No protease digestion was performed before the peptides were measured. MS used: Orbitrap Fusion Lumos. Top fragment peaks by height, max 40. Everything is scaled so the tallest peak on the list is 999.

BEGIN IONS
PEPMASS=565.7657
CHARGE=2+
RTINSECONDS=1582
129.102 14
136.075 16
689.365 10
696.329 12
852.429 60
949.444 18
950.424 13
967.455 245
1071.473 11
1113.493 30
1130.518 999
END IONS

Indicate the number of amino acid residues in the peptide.
Residue count: 8.

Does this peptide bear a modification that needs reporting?
Nope.

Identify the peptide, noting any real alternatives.
YDREQTRY
Probability: 99%

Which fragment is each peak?
1130.518: parent, 967.455: y7, 852.429: y6, 949.444: b7, 136.075: imm(Y), 950.424: y7-NH3, 696.329: y5

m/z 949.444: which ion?
Assignment for m/z 949.444: b7, i.e. the first 7 residues (YDREQTR), charge 1+.

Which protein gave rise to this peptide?
Ras GTPase-activating-like protein IQGAP1 (IQGAP1, P46940, Homo sapiens), residues 96 to 103.

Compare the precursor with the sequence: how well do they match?
We calculate m/z 565.7649, so the error is +1.4 ppm.

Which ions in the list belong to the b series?
b7.